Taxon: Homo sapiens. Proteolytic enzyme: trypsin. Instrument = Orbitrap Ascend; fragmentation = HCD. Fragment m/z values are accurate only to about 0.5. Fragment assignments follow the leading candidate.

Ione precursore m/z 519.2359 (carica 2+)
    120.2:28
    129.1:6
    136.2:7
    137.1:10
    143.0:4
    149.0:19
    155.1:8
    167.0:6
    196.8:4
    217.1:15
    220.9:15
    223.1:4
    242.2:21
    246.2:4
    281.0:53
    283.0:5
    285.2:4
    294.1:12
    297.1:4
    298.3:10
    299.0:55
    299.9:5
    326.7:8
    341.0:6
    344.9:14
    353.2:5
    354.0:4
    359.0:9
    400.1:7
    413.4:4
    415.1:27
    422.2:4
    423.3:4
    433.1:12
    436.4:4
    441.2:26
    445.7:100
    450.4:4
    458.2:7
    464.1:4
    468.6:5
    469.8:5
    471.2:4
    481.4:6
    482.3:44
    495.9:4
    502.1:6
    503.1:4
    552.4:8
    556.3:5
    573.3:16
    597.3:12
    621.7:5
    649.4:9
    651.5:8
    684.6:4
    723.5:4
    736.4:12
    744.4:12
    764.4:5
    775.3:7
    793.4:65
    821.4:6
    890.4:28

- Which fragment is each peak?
  136.2	immonium Y
137.1	y1-H2O
155.1	y1
217.1	a2
242.2	y2
353.2	y3-H2O
441.2	y4-NH3
445.7	y8++
556.3	y5-NH3
573.3	y5
649.4	b6-H2O
736.4	y6
775.3	y7-H2O
793.4	y7
890.4	y8

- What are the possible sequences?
  FPGYDSESK(+8)
How sure: 99%
Alternatives: none close

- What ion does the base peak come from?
  That peak, m/z 445.7, is y8++: the last 8 residues (PGYDSESK), charge 2+.

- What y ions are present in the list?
  y1, y2, y5, y6, y7 and y8.

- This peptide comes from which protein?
  Large ribosomal subunit protein uL18 (RPL5, P46777), residues 180 to 188.

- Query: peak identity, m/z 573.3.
  Peak m/z 573.3 -> y5: the last 5 residues (DSESK), charge 1+.